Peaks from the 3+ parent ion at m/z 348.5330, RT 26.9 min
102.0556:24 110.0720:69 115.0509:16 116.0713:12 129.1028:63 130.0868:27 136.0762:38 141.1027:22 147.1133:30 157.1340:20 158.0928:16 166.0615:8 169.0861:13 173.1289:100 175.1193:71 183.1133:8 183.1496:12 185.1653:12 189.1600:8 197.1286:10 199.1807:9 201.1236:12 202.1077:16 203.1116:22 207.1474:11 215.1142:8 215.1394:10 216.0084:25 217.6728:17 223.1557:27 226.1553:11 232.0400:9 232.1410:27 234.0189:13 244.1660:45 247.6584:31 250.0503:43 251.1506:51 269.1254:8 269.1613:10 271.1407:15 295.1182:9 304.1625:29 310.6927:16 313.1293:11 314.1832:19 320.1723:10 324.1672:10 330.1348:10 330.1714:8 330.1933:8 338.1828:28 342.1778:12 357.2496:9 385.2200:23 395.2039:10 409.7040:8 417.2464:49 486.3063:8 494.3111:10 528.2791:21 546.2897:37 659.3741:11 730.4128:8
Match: AK(+114.04)ALELER (prob. 99%)
Modified residues: a diglycine remnant of ubiquitin on K2
Molecular formula: C44H78N14O15
Monoisotopic mass: 1042.5771 Da
Intensity explained: 23%
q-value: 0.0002
Protein: Apolipoprotein L6 (APOL6, Q9BWW8)
Organism: Homo sapiens
Precursor neutral mass: 1042.577 Da
Order not fixed by the main ion series: A1-K2
Fragment assignments: 175.12: y1; 417.25: y3; 546.29: y4; 304.16: y2; 102.06: immonium E; 385.22: b3; 528.28: y4-H2O; 314.18: b2; 158.09: y1-NH3; 659.37: y5; 730.41: y6; 330.19: y5^2

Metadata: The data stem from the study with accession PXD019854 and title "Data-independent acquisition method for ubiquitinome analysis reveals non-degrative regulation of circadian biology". The biological source of the sample is Homo sapiens. Digest: trypsin. Instrument: Q Exactive (fragmentation by HCD).